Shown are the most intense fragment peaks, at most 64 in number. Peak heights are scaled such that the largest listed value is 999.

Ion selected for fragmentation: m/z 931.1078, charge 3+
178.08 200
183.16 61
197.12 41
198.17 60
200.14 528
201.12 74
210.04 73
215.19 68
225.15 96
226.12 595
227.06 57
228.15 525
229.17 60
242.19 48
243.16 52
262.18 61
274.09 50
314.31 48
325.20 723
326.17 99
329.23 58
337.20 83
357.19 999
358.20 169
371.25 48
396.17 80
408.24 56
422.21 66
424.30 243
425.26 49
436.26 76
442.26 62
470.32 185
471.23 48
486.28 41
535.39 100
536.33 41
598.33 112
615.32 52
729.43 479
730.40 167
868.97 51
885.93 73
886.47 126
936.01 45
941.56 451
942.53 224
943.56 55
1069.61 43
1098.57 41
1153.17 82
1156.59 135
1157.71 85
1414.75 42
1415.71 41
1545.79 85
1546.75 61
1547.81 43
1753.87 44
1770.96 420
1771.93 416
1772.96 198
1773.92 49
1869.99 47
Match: [Carbamidomethyl]-VAELQPQVVPQMEESQPDGHLC[Carbamidomethyl]SR
Chance of being right: 0.75
Not ruled out: something else - 0.25
Measured neutral mass: 2790.302 Da
Matched peaks: a2 = 200.14, b2 = 228.15, y2 = 262.18, a3 = 329.23, b3 = 357.19, b3 M+1 = 358.20, y3 = 422.21, a4 = 442.26, b4 = 470.32, b4 M+1 = 471.23, y4 = 535.39, y4 M+1 = 536.33, b5 = 598.33, y6 = 729.43, y6 M+1 = 730.40, y15^2+ = 885.93, y8 = 941.56, y8 M+1 = 942.53, y9 = 1069.61, y10 = 1156.59, y10 M+1 = 1157.71, y12 = 1414.75, y12 M+1 = 1415.71, y13 = 1545.79, y13 M+1 = 1546.75, y15-17 = 1753.87, y15 = 1770.96, y15 M+1 = 1771.93, y16 = 1869.99

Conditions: Digested with trypsin. Dissociation method: HCD. Fragments were measured at unit resolution, so match them within 0.5 m/z.